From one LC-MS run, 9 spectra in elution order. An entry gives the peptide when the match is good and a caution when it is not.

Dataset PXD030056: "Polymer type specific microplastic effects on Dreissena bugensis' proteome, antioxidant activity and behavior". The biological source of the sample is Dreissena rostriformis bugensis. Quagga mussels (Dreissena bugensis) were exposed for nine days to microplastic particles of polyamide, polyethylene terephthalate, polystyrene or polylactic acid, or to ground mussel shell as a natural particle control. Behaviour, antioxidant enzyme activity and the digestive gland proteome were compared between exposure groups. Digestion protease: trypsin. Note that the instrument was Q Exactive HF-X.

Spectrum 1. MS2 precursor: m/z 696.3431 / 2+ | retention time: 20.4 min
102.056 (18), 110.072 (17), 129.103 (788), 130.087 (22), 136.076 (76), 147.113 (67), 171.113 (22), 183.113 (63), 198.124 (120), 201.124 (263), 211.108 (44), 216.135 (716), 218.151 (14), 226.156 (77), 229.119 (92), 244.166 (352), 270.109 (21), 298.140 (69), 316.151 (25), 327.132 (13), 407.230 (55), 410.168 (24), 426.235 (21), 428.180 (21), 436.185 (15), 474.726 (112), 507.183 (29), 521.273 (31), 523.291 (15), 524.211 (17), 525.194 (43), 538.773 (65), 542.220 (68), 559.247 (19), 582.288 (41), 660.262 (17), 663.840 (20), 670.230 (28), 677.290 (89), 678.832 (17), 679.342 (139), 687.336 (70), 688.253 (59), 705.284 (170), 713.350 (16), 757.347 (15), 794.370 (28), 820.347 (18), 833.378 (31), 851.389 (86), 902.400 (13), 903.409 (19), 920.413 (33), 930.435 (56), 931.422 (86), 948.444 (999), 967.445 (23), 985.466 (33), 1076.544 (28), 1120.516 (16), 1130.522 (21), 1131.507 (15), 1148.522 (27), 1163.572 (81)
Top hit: none found

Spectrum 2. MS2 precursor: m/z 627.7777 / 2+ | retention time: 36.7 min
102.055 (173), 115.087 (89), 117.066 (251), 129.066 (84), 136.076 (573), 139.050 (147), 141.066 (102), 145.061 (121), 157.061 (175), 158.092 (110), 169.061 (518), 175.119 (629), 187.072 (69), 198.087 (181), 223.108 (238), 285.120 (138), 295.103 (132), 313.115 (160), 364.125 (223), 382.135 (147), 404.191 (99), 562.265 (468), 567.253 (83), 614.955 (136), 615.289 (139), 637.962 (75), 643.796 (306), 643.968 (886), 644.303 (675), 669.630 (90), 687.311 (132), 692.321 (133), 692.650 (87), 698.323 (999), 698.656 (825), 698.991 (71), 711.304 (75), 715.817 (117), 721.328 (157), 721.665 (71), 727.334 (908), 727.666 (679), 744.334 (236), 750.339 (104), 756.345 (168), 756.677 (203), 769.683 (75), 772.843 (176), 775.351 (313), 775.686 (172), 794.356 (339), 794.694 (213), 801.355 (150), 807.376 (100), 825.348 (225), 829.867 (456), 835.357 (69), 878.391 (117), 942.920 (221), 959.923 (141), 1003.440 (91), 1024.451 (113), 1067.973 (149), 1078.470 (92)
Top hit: unknown

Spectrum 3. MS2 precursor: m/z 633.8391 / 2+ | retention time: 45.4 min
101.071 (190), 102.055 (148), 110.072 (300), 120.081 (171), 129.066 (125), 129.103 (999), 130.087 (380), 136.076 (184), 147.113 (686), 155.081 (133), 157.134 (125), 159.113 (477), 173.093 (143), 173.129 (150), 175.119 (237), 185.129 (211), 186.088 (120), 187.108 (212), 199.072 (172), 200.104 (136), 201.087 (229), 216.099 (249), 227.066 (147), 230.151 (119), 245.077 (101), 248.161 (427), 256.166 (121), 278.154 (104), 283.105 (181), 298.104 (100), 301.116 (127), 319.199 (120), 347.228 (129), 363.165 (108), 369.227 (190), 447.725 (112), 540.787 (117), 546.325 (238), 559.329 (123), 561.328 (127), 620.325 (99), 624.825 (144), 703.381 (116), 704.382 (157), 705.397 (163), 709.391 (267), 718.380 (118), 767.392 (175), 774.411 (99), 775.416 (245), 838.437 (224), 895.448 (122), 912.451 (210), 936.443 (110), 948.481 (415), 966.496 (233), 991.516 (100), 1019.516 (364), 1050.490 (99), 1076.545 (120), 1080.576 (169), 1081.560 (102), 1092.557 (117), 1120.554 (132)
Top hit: TKLSAC[Carbamidomethyl]ISSATK 45%
Annotated peaks:
101.071 190 unassigned
102.055 148 unassigned
110.072 300 unassigned
120.081 171 unassigned
129.066 125 unassigned
129.103 999 y1-H2O
130.087 380 y1-NH3
136.076 184 unassigned
147.113 686 y1
155.081 133 unassigned
157.134 125 unassigned
159.113 477 unassigned
173.093 143 unassigned
173.129 150 unassigned
175.119 237 unassigned
185.129 211 unassigned
186.088 120 unassigned
187.108 212 unassigned
199.072 172 unassigned
200.104 136 unassigned
201.087 229 unassigned
216.099 249 unassigned
227.066 147 unassigned
230.151 119 b2
245.077 101 unassigned
248.161 427 y2
256.166 121 unassigned
278.154 104 unassigned
283.105 181 unassigned
298.104 100 unassigned
301.116 127 unassigned
319.199 120 y3
347.228 129 unassigned
363.165 108 unassigned
369.227 190 unassigned
447.725 112 unassigned
540.787 117 unassigned
546.325 238 unassigned
559.329 123 unassigned
561.328 127 unassigned
620.325 99 unassigned
624.825 144 precursor-H2O++
703.381 116 unassigned
704.382 157 unassigned
705.397 163 unassigned
709.391 267 unassigned
718.380 118 unassigned
767.392 175 unassigned
774.411 99 b7
775.416 245 unassigned
838.437 224 unassigned
895.448 122 unassigned
912.451 210 unassigned
936.443 110 unassigned
948.481 415 b9
966.496 233 unassigned
991.516 100 unassigned
1019.516 364 b10
1050.490 99 unassigned
1076.545 120 unassigned
1080.576 169 unassigned
1081.560 102 unassigned
1092.557 117 unassigned
1120.554 132 b11

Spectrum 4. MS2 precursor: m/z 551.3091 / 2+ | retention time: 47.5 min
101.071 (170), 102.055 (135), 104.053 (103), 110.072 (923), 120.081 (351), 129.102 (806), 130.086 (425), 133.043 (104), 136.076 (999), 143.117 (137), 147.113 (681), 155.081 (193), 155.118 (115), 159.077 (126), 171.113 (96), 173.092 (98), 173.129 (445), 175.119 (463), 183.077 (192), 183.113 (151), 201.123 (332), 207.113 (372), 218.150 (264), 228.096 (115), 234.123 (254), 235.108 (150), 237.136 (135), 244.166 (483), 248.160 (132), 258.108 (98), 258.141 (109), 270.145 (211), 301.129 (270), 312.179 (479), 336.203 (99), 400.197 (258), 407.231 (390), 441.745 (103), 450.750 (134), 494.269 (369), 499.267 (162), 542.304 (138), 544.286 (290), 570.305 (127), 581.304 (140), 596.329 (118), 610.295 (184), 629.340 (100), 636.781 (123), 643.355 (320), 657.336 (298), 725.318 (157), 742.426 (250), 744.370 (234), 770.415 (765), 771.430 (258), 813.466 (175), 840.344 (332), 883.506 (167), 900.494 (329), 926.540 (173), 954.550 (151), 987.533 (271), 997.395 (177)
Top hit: not identified

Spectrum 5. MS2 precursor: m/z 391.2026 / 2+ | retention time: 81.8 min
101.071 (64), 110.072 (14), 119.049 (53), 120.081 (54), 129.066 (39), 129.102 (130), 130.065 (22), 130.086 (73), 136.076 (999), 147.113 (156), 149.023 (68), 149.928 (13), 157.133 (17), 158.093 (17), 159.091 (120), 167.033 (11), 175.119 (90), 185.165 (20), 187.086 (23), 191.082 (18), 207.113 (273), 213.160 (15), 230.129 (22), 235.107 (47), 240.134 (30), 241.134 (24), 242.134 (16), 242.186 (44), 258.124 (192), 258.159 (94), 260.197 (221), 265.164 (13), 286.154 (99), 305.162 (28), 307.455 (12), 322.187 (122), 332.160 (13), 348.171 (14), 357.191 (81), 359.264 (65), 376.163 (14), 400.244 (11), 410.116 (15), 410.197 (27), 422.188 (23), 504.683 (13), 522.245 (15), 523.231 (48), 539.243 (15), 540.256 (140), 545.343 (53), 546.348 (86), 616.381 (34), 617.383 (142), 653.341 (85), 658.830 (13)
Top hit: no peptide assigned

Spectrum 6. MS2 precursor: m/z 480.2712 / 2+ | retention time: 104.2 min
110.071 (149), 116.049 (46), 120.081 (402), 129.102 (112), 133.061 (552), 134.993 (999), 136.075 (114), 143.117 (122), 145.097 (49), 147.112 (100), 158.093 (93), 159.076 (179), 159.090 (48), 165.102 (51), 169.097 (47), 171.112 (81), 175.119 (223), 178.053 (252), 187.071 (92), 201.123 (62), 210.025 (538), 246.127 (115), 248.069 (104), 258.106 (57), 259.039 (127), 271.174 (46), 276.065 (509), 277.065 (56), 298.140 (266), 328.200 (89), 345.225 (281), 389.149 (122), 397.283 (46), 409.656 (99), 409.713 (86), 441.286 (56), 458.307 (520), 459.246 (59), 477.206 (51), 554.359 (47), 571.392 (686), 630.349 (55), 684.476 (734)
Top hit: DC[Carbamidomethyl]LLLGIR 90%
Share of listed intensity explained: 44%
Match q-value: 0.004
Residues the ladder does not order: D1-C2, G6-I7
Annotated peaks:
110.071 149 unassigned
116.049 46 unassigned
120.081 402 unassigned
129.102 112 unassigned
133.061 552 unassigned
134.993 999 unassigned
136.075 114 unassigned
143.117 122 int. LG-CO
145.097 49 unassigned
147.112 100 unassigned
158.093 93 y1-NH3
159.076 179 unassigned
159.090 48 unassigned
165.102 51 unassigned
169.097 47 unassigned
171.112 81 int. LG
175.119 223 y1
178.053 252 unassigned
187.071 92 unassigned
201.123 62 unassigned
210.025 538 unassigned
246.127 115 unassigned
248.069 104 a2
258.106 57 unassigned
259.039 127 unassigned
271.174 46 y2-NH3
276.065 509 b2
277.065 56 unassigned
298.140 266 unassigned
328.200 89 y3-NH3
345.225 281 y3
389.149 122 b3
397.283 46 int. LLLG
409.656 99 unassigned
409.713 86 unassigned
441.286 56 y4-NH3
458.307 520 y4
459.246 59 unassigned
477.206 51 unassigned
554.359 47 unassigned
571.392 686 y5
630.349 55 unassigned
684.476 734 y6

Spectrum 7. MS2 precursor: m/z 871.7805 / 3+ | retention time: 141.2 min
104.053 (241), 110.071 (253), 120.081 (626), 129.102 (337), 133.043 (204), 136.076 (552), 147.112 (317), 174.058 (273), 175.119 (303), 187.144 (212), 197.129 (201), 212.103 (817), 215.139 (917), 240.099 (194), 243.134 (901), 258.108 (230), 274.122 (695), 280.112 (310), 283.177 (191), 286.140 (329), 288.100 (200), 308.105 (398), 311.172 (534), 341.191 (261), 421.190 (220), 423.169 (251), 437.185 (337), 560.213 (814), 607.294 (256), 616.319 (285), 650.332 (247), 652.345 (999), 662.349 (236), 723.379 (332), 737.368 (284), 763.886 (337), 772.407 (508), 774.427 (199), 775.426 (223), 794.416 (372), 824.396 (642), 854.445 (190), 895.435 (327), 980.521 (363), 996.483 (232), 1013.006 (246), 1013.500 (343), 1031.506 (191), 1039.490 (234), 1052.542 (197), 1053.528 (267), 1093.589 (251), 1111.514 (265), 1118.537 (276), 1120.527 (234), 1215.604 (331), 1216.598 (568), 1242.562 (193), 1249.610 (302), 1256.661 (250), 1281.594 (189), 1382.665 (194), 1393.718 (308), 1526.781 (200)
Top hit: no confident match

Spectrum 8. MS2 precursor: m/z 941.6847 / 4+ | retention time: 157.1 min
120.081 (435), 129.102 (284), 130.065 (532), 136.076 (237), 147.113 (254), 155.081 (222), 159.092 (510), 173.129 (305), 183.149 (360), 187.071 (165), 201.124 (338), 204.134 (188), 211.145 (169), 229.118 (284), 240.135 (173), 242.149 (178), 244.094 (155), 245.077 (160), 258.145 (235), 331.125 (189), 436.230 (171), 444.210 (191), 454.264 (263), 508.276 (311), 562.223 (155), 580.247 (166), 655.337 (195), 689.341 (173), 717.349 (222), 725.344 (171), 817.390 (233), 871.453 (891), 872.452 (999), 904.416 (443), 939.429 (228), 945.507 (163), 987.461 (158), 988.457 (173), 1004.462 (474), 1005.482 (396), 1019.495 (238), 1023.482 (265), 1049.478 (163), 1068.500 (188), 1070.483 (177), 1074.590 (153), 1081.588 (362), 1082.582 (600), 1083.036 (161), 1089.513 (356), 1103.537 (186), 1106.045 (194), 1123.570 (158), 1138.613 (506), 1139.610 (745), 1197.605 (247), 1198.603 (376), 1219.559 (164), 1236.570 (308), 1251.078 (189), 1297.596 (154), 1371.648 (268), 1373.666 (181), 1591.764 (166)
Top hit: LSGADLDADEFEEIEELLHEKNENPGDMSFLEK 60%
Annotated peaks:
120.081 435 immonium F
129.102 284 y1-H2O
130.065 532 unassigned
136.076 237 unassigned
147.113 254 y1
155.081 222 unassigned
159.092 510 unassigned
173.129 305 a2
183.149 360 unassigned
187.071 165 unassigned
201.124 338 b2
204.134 188 unassigned
211.145 169 unassigned
229.118 284 unassigned
240.135 173 b3-H2O
242.149 178 unassigned
244.094 155 unassigned
245.077 160 unassigned
258.145 235 b3
331.125 189 unassigned
436.230 171 unassigned
444.210 191 b5
454.264 263 unassigned
508.276 311 unassigned
562.223 155 unassigned
580.247 166 unassigned
655.337 195 unassigned
689.341 173 unassigned
717.349 222 unassigned
725.344 171 b8-H2O
817.390 233 unassigned
871.453 891 unassigned
872.452 999 unassigned
904.416 443 unassigned
939.429 228 unassigned
945.507 163 unassigned
987.461 158 unassigned
988.457 173 unassigned
1004.462 474 unassigned
1005.482 396 unassigned
1019.495 238 unassigned
1023.482 265 y9
1049.478 163 unassigned
1068.500 188 unassigned
1070.483 177 unassigned
1074.590 153 unassigned
1081.588 362 unassigned
1082.582 600 unassigned
1083.036 161 unassigned
1089.513 356 unassigned
1103.537 186 unassigned
1106.045 194 unassigned
1123.570 158 unassigned
1138.613 506 unassigned
1139.610 745 unassigned
1197.605 247 unassigned
1198.603 376 unassigned
1219.559 164 unassigned
1236.570 308 unassigned
1251.078 189 unassigned
1297.596 154 unassigned
1371.648 268 unassigned
1373.666 181 unassigned
1591.764 166 unassigned

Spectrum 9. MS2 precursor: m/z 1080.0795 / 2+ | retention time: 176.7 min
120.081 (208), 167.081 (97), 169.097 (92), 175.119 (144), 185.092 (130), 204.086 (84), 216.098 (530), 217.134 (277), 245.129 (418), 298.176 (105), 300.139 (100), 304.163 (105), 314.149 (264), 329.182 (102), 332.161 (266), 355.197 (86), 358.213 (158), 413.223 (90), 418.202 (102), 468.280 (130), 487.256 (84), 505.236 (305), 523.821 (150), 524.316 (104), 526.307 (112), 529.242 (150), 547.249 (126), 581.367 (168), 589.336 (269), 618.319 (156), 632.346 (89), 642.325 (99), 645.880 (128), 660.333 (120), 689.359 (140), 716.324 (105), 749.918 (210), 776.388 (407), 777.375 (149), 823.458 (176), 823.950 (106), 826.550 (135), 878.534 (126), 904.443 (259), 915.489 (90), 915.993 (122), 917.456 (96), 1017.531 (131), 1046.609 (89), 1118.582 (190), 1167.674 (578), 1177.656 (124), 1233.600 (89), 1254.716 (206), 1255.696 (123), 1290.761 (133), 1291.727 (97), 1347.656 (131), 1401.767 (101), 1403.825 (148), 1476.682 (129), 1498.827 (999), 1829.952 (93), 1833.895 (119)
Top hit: not identified